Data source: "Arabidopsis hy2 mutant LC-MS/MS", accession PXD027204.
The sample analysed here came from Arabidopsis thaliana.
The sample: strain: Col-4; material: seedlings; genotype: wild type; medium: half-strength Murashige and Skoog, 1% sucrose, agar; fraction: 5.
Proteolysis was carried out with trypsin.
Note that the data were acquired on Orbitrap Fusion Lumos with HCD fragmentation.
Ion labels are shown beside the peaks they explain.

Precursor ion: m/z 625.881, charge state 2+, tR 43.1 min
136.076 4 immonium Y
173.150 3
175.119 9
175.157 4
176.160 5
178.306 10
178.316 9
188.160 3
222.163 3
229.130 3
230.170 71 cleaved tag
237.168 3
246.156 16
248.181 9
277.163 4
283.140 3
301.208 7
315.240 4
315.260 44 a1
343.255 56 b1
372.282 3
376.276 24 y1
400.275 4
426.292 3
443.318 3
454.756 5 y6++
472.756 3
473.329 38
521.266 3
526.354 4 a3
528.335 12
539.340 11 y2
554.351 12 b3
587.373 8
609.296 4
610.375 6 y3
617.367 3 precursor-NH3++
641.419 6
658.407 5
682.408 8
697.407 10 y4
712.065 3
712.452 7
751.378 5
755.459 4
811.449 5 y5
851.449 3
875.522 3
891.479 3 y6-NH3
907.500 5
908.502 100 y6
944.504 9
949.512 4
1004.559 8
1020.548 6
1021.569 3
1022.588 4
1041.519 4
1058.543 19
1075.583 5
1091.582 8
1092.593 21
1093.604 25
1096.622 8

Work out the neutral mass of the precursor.
Neutral mass: 1249.747 Da; formula: (m/z − 1.00728) × 2.

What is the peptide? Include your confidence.
(tmt)-IPNSAYK(tmt) 0.98
Likely interfering peptide: (tmt)-AVQIAYEAR/2 at m/z 625.36, with 175.119 = y1, 246.156 = y2, 400.275 = b2, 528.335 = b3, 609.296 = y5, 641.419 = b4, 712.452 = b5, 875.522 = b6, 949.512 = y8, 1004.559 = b7